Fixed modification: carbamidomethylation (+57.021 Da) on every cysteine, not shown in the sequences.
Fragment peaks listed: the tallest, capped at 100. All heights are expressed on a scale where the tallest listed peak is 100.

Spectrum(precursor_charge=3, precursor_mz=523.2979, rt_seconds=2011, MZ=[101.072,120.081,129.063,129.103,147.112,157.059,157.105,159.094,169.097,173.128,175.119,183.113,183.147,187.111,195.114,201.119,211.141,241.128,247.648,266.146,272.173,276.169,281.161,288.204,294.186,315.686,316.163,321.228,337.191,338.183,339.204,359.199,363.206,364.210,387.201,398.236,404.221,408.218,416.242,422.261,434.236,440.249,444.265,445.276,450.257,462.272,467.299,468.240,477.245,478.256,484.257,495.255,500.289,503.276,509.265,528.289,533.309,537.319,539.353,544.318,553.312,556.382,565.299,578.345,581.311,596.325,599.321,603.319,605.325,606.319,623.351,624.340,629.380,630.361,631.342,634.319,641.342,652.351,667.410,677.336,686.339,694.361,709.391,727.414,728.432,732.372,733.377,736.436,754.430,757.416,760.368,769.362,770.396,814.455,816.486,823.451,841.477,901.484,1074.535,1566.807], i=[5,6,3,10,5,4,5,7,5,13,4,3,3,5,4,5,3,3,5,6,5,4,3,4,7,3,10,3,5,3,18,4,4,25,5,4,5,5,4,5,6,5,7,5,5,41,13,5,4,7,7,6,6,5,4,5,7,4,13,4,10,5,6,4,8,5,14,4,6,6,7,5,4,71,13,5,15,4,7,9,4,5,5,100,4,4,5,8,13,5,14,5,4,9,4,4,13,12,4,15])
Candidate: SLKPLQSSPPAPAFK
Confidence: secure
Precursor error: -3.3 ppm; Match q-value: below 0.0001; Neutral mass: 1566.872 Da; Stretches of unproven order: S1-L5
Peak identities: 101.07 = imm. Q, 120.08 = imm. F, 129.10 = y1-H2O, 147.11 = y1, 169.10 = internal PA, 173.13 = a2, 183.11 = y3++, 195.11 = internal PP, 276.17 = y2-H2O, 294.19 = y2, 315.69 = y6++, 316.16 = internal PAF, 339.20 = internal PLQ, 364.21 = y7++, 387.20 = internal APAF, 462.27 = y4, 467.30 = internal KPLQ, 484.26 = internal PAPAF, 533.31 = y5, 539.35 = b5, 581.31 = internal PPAPAF, 630.36 = y6, 667.41 = b6, 727.41 = y7, 736.44 = b7-H2O, 814.46 = y8, 841.48 = b8, 901.48 = y9

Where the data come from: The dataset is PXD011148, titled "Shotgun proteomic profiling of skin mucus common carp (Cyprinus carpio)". The specimen is from Cyprinus carpio. The sample: material: skin mucus; treatment: Ichthyophthirius multifiliis exposure by cohabitation; time: 1 day post-exposure; group: exposed 1 day. Digestion: trypsin. Recorded on TripleTOF 5600.